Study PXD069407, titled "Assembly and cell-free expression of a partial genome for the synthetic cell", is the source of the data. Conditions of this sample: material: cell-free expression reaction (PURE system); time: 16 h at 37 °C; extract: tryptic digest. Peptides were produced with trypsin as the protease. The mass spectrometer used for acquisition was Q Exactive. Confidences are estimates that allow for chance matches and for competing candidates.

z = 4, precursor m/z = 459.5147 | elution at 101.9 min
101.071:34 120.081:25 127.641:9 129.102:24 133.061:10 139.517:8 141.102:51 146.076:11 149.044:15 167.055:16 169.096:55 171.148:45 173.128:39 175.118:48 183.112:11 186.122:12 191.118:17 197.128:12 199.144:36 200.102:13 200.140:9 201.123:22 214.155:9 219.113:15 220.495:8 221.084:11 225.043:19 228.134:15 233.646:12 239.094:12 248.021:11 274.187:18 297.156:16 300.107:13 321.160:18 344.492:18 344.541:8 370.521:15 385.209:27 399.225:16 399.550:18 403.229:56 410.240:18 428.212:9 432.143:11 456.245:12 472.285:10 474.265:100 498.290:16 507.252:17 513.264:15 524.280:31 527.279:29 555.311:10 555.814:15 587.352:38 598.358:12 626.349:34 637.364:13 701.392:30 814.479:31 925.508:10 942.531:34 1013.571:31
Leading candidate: VVADIAGVPAQINIAEVR
Posterior probability: 99%
Mods: none; Molecular formula: C81H139N23O25; Theoretical neutral mass: 1834.0312 Da; Error: -0.8 ppm; Intensity explained: 63%; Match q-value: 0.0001; Protein match: Small ribosomal subunit protein uS3 (rpsC, P0A7V5); Location: 90-107; Residues the ladder does not order: A3-D4, A6-G7
Assigned peaks:
101.071 34 immonium Q
120.081 25 n/a
127.641 9 n/a
129.102 24 n/a
133.061 10 n/a
139.517 8 n/a
141.102 51 int PA-CO
146.076 11 n/a
149.044 15 n/a
167.055 16 n/a
169.096 55 int PA
171.148 45 a2+
173.128 39 n/a
175.118 48 y1+
183.112 11 n/a
186.122 12 n/a
191.118 17 n/a
197.128 12 int VP
199.144 36 b2+
200.102 13 int AQ
200.140 9 int IN-CO
201.123 22 n/a
214.155 9 n/a
219.113 15 n/a
220.495 8 n/a
221.084 11 n/a
225.043 19 n/a
228.134 15 int IN
233.646 12 n/a
239.094 12 n/a
248.021 11 n/a
274.187 18 y2+
297.156 16 int PAQ
300.107 13 n/a
321.160 18 n/a
344.492 18 n/a
344.541 8 n/a
370.521 15 n/a
385.209 27 b4+
399.225 16 y7-NH3++
399.550 18 n/a
403.229 56 y3+
410.240 18 int PAQI
428.212 9 int NIAE
432.143 11 n/a
456.245 12 n/a
472.285 10 n/a
474.265 100 y4+
498.290 16 b5+
507.252 17 n/a
513.264 15 n/a
524.280 31 int PAQIN
527.279 29 n/a
555.311 10 n/a
555.814 15 y10++
587.352 38 y5+
598.358 12 a7+
626.349 34 b7+
637.364 13 int PAQINI
701.392 30 y6+
814.479 31 y7+
925.508 10 y8-NH3+
942.531 34 y8+
1013.571 31 y9+